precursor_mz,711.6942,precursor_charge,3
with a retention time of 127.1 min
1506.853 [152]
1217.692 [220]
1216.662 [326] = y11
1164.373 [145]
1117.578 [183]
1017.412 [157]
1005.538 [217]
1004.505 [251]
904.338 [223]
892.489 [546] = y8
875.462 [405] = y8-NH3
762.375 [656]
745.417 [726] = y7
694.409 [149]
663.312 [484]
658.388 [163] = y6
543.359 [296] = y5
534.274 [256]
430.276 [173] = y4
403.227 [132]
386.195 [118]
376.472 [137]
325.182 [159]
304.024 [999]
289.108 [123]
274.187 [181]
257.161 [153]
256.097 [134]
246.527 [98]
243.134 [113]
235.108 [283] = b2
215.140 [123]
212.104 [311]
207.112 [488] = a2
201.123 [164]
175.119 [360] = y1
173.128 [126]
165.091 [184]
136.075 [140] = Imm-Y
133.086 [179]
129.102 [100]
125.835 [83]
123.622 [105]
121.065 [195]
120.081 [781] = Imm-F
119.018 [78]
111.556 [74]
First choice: SFFGEVSYPNLFSDILAAR
Assignment confidence: 90%
Close rivals: -
Calculated mass: 2132.0579 Da
Precursor error: +1.4 ppm
Explained intensity: 40%
Source protein: Lipoprotein (HCBAA847_0148, A0AAI8MKR6)
Protein positions: 126-144
Order not shown by the fragments: S1-F2, F3-Y8, P9-L11, L16-A18
Further peaks fit a co-eluting peptide: QDMVDDAELLELVEMEVR, charge 3, m/z 712.01; its peaks: y2 274.187, y3 403.227, y5 663.312, y6 762.375, b8 904.338, y8 1004.505, b9 1017.412

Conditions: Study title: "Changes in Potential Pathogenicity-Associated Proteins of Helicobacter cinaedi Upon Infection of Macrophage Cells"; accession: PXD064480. The origin of the sample is Helicobacter cinaedi CCUG 18818 = ATCC BAA-847. Experimental condition: strain: ATCC BAA-847. Digestion of the proteins employed trypsin. Run on Q Exactive HF.